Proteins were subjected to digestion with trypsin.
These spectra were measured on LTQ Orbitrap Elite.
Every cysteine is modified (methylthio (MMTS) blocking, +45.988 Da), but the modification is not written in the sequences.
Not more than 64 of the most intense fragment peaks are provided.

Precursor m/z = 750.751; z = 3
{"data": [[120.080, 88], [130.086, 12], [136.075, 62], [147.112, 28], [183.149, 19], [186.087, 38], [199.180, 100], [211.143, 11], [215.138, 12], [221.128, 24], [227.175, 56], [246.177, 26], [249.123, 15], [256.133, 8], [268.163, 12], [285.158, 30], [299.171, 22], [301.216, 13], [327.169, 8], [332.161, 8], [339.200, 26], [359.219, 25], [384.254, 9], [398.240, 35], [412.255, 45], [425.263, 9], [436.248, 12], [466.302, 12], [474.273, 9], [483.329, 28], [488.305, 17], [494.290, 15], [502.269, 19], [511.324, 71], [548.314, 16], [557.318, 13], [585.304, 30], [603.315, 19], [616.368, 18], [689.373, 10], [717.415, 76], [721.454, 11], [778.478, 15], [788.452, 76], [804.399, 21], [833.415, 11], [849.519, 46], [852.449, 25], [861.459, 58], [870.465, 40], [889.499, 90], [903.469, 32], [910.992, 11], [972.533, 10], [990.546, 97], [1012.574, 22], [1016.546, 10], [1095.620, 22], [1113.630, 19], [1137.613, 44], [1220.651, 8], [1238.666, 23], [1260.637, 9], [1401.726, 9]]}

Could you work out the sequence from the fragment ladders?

The precursor ion (m/z 750.751, charge 3+) has a neutral mass of 2249.231 Da.

With water plus a proton (19.018) as the starting point, the y ladder from the C-terminus reads:
y1 147.112: +128.094 = K
y? 488.305: +341.193 = residues left unassigned
y? 616.368: +128.063 = Q
y? 717.415: +101.047 = T
y? 788.452: +71.037 = A
y? 889.499: +101.047 = T
y? 990.546: +101.047 = T
y? 1137.613: +147.067 = F
y? 1238.666: +101.053 = T
y? 1401.726: +163.060 = Y
Beyond the last y ion, up to the whole peptide (MH+): 848.51 = residues left unassigned

b series | from N-terminus | start H+ (1.007):
b2 227.175: +226.168 = maybe L/I + L/I
b4 412.255: +185.080 = possibly A + N, or G + Q (order not shown)
b5 511.324: +99.069 = V
b7 721.454: +210.130 = possibly L/I + P (order not shown)
b8 778.478: +57.024 = G
b9 849.519: +71.041 = A
b10 1012.574: +163.055 = Y
b11 1113.630: +101.056 = T

Together the steps give [226.168 Da][185.080 Da]V[210.130 Da]GAYTFTTATQ[341.193 Da]K, with each open stretch written as its mass.

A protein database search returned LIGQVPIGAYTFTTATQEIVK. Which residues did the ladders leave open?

226.168: LI, 226.168 by calculation
185.080: GQ, 185.080 by calculation
210.130: PI, 210.137 by calculation
341.193: EIV, 341.195 by calculation
Calculated mass 2249.231 Da; observed 2249.231 Da.

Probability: 0.99
Labelled peaks: 147.11 y1 +K, 488.31 y4 +EIV, 616.37 y5 +Q, 717.42 y6 +T, 788.45 y7 +A, 889.50 y8 +T, 990.55 y9 +T, 1137.61 y10 +F, 1238.67 y11 +T, 1401.73 y12 +Y, 870.47 y16^2, 227.18 b2 +LI, 412.26 b4 +GQ, 511.32 b5 +V, 721.45 b7 +PI, 778.48 b8 +G, 849.52 b9 +A, 1012.57 b10 +Y, 1113.63 b11 +T, 130.09 y1-NH3, 436.25 y8-H2O^2, 972.53 y9-H2O, 1220.65 y11-H2O, 861.46 y16-H2O^2, 910.99 y17-H2O^2, 1095.62 b11-H2O, 199.18 a2, 483.33 a5, 183.15 PI-CO internal, 186.09 GQ internal, 211.14 PI internal, 221.13 TF-CO internal, 249.12 TF internal, 285.16 GQV internal, 299.17 IGQ internal, 339.20 PIGA internal, 398.24 IGQV internal, 502.27 PIGAY internal, 603.32 PIGAYT internal, 120.08 imm. F, 136.08 imm. Y